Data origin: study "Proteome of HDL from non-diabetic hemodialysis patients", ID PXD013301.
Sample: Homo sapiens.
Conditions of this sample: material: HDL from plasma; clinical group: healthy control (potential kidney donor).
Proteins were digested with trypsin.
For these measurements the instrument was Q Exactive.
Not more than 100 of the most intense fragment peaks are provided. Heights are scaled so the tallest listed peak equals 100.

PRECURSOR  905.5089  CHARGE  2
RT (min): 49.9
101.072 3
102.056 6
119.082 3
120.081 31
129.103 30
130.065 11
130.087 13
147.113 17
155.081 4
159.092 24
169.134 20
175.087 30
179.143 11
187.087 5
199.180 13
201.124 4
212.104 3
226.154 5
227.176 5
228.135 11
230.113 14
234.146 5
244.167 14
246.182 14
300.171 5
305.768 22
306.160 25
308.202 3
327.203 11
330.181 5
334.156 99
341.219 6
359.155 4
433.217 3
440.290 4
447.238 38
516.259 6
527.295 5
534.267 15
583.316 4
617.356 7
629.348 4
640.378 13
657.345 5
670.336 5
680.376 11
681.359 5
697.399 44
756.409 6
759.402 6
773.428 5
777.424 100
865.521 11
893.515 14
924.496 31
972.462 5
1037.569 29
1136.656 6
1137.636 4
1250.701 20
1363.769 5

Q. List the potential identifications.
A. FWLLNVLFPPHTTPK, probability 99%

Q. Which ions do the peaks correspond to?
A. y7 at 777.424 | b2 at 334.156 | b3 at 447.238 | y8 at 924.496 | imm F at 120.081 | y1-H2O at 129.103 | y9 at 1037.569 | a2 at 306.160 | imm W at 159.092 | y11 at 1250.701 | y1 at 147.113 | PPHTT internal at 534.267 | y2 at 244.167 | y1-NH3 at 130.087 | LL-CO internal at 199.180 | y6 at 680.376 | y3-H2O at 327.203 | LN internal at 228.135 | y7-H2O at 759.402 | b6-NH3 at 756.409 | y10 at 1136.656 | LLN internal at 341.219 | WLLN internal at 527.295 | LL internal at 227.176 | WL internal at 300.171 | y12 at 1363.769 | b6 at 773.428 | b5-NH3 at 657.345 | y2-H2O at 226.154 | LLNV internal at 440.290 | y5 at 583.316 | PPHT internal at 433.217

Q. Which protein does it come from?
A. Phosphatidylcholine-sterol acyltransferase (LCAT, P04180), residues 25 to 39.

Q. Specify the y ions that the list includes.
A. y1, y2, y5, y6, y7, y8, y9, y10, y11 and y12.

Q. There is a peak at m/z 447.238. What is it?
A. At m/z 447.238: b3, corresponding to the first 3 residues (FWL), charge 1+.